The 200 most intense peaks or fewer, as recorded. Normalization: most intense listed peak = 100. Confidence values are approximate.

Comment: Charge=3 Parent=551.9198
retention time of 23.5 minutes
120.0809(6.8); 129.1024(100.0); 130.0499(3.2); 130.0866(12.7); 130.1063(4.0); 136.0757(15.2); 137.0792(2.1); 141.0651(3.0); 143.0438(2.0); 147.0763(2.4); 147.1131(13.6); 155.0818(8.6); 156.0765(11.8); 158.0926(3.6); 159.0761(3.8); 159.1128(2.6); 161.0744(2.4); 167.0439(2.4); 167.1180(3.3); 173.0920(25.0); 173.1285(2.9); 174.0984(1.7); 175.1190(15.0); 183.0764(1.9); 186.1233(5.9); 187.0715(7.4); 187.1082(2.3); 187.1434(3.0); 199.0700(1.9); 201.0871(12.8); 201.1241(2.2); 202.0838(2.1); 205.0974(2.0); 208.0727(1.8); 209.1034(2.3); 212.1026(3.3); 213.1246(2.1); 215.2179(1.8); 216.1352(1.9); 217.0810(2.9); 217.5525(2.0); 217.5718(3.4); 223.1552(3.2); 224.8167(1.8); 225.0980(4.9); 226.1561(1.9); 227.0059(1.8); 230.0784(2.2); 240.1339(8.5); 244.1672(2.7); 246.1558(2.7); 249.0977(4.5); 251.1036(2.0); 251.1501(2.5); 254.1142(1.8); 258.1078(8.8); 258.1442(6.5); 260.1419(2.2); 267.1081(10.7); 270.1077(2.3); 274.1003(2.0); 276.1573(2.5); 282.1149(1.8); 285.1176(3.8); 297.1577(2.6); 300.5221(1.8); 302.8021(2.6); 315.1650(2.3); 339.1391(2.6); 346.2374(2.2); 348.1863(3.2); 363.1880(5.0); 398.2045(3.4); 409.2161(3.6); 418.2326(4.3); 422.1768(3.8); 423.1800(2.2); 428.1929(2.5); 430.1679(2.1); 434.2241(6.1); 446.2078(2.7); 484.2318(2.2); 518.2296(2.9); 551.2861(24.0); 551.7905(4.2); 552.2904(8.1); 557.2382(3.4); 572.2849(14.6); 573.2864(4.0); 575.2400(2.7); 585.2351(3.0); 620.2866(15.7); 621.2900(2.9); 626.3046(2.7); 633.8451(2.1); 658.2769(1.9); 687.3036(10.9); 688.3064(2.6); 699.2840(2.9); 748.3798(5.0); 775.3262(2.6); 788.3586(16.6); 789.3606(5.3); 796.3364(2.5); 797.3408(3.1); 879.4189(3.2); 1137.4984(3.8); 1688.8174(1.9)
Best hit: AEGMKEEMKGEASEK [0.99]
Modifications: none; Elemental formula: C66H112N18O27S2; Monoisotopic mass: 1652.7386 Da; Bonds covered: 10 of 14
What each peak is: 129.1024 y1-H2O, 130.0866 y1-NH3, 130.1063 y1-H2O iso1, 147.1131 y1, 173.0920 a2, 183.0764 b2-H2O, 201.0871 b2, 209.1034 y4-NH3++, 258.1078 b3, 258.1442 y2-H2O, 276.1573 y2, 363.1880 y3, 434.2241 y4, 446.2078 EGMK internal, 518.2296 MKEE internal, 620.2866 y6, 621.2900 y6 iso1, 748.3798 y7, 775.3262 b7, 879.4189 y8, 1137.4984 y10
Looks chimeric with: EGKTDYYAR [z=2] - 175.1190 y1, 187.0715 b2, 246.1558 y2, 315.1650 b3, 409.2161 y3, 572.2849 y4, 687.3036 y5, 788.3586 y6

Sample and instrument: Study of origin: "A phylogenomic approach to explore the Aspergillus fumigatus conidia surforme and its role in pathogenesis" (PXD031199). Peptides were generated by digestion with trypsin. Spectra from Q Exactive HF.